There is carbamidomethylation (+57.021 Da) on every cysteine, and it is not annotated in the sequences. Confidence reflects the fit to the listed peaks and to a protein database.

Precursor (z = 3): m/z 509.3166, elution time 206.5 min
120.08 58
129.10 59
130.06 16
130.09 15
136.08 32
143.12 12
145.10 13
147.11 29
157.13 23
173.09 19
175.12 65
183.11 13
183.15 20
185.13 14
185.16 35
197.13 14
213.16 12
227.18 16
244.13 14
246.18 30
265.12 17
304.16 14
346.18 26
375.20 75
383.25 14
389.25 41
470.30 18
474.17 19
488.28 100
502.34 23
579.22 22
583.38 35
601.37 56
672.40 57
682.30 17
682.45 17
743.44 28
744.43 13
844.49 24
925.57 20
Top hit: DKLLLVTAALLAER [moderate, 70%]; else DKLLIVTAALLAER [very low, 30%]
Neutral mass: 1524.928 Da
Interpreted peaks for the first candidate: 145.10 = int TA-CO | 157.13 = int AL-CO | 173.09 = int TA | 175.12 = y1 | 185.13 = int AL | 185.16 = int LV-CO | 213.16 = int LV | 227.18 = int LL | 244.13 = b2 | 304.16 = y2 | 375.20 = y3 | 383.25 = b7-H2O²⁺ | 470.30 = b4 | 488.28 = y4 | 583.38 = b5 | 601.37 = y5 | 672.40 = y6 | 682.45 = b6 | 743.44 = y7 | 844.49 = y8 | 925.57 = b9

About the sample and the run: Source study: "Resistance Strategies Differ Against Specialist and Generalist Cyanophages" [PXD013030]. Sample details: organism: Synechococcus; treatment: cyanophage infection. enzyme=trypsin. Acquisition details: instrument Q Exactive, fragmentation HCD.